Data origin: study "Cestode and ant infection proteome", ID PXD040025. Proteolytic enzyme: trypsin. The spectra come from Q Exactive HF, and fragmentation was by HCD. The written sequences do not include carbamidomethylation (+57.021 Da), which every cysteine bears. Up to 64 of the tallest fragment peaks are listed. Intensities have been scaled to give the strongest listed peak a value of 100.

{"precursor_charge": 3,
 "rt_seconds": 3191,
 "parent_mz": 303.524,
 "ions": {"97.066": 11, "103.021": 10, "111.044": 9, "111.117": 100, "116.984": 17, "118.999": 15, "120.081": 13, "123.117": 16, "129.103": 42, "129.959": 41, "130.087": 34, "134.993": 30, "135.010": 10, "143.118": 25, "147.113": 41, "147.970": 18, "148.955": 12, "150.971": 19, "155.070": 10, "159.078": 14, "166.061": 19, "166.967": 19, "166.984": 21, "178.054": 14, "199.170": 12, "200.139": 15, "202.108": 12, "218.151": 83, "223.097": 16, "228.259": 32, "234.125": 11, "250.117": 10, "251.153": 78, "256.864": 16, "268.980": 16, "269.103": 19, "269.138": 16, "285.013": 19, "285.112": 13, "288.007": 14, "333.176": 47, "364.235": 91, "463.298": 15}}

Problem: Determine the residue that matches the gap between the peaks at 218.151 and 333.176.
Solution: The observed gap, 115.025, agrees with the residue mass of aspartate (D), 115.027.

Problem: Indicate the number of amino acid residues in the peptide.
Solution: Number of residues: 8.

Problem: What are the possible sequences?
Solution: {"IHLVLDAK": "high"}

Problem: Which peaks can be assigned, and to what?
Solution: 147.113 [y1], 218.151 [y2], 333.176 [y3], 251.153 [b2], 364.235 [b3], 463.298 [b4], 129.103 [y1-H2O], 130.087 [y1-NH3], 200.139 [y2-H2O]

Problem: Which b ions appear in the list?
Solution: b2, b3 and b4.

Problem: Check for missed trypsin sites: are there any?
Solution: Zero missed sites.

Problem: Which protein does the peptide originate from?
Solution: Pyrimidodiazepine synthase-like (LOC112453424, A0A6J1PKV6, Temnothorax curvispinosus), residues 34 to 41.

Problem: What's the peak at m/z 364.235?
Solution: Identity of m/z 364.235: b3 - the first 3 residues (IHL), charge 1+.